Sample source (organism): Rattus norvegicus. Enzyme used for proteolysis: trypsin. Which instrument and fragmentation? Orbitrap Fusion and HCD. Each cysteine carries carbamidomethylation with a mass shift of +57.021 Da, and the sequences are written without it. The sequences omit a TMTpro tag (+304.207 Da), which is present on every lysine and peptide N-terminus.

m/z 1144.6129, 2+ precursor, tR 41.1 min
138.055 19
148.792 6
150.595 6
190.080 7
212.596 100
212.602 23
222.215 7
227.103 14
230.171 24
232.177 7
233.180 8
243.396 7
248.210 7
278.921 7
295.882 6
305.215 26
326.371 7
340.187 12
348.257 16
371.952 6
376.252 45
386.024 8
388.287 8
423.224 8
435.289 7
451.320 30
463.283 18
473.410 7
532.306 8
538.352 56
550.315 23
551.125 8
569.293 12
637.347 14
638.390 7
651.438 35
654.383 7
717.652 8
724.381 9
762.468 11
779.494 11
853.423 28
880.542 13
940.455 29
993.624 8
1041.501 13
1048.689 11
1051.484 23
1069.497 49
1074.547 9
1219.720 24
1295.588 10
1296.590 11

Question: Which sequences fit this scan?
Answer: ASSSSESEPELTQLSK - very high, 99%

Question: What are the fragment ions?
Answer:
227.103	internal EP
305.215	whole tag
340.187	internal PEL
348.257	a1
376.252	b1
435.289	a2
451.320	y1
463.283	b2
532.306	b3-H2O
538.352	y2
550.315	b3
569.293	internal PELTQ
637.347	b4
651.438	y3
724.381	b5
762.468	y4-NH3
779.494	y4
853.423	b6
880.542	y5
940.455	b7
993.624	y6
1041.501	a8
1051.484	b8-H2O
1069.497	b8
1219.720	y8
1295.588	b10
1296.590	b10 M+1

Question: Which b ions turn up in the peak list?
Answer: b1, b2, b3, b4, b5, b6, b7, b8 and b10.

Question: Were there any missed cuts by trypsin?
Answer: None were missed.

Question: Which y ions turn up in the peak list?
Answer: y1, y2, y3, y4, y5, y6 and y8.

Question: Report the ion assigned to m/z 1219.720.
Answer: The peak at m/z 1219.720 belongs to y8, i.e. the last 8 residues (PELTQLSK), charge 1+.